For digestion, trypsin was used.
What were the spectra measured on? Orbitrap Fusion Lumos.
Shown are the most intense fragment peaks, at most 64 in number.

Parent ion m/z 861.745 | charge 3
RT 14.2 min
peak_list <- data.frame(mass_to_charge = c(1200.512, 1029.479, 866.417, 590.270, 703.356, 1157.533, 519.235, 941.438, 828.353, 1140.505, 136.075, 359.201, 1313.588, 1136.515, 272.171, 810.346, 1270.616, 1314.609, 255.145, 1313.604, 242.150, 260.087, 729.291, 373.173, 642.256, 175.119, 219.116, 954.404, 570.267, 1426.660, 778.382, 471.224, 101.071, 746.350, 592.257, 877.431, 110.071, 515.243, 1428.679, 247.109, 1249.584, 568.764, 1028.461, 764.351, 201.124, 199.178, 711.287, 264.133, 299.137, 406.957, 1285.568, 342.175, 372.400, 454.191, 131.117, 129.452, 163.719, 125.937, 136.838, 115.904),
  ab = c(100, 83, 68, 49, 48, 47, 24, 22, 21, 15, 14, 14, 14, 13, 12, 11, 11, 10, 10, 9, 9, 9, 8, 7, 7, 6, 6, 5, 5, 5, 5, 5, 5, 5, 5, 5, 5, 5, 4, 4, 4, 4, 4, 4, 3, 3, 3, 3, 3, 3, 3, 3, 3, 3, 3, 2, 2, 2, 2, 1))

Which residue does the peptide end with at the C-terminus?
R, arginine.

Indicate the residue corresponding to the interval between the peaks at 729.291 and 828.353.
The gap amounts to 99.062; the matching residue is valine (V) at residue mass 99.068.

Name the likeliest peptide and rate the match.
M(ox)VEEHSVLSGDILQYYLAC(cam)SPR
Posterior probability: 99%
Alternatives: none found

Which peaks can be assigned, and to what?
1200.51 -> b11, 1029.48 -> y8, 866.42 -> y7, 590.27 -> y5, 703.36 -> y6, 1157.53 -> y9, 519.24 -> y4, 941.44 -> b8, 828.35 -> b7, 1140.51 -> y9-NH3, 136.08 -> imm. Y, 359.20 -> y3, 1136.52 -> b11-CH4SO, 272.17 -> y2, 810.35 -> b7-H2O, 1270.62 -> y10, 1314.61 -> b12 isotope, 255.15 -> y2-NH3, 1313.60 -> b12, 242.15 -> int(LQ), 260.09 -> int(SGD), 729.29 -> b6, 373.17 -> int(LSGD), 642.26 -> b5, 175.12 -> y1, 219.12 -> a2, 570.27 -> y9-H2O²⁺, 1426.66 -> b13, 778.38 -> y13²⁺, 471.22 -> b8²⁺, 101.07 -> imm. Q, 110.07 -> imm. H, 515.24 -> y8²⁺, 247.11 -> b2, 1028.46 -> b9, 764.35 -> b7-CH4SO, 201.12 -> int(LS), 711.29 -> b6-H2O, 342.18 -> y3-NH3

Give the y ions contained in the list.
y1, y2, y3, y4, y5, y6, y7, y8, y9, y10 and y13.

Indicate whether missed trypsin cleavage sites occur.
Missed sites: 0.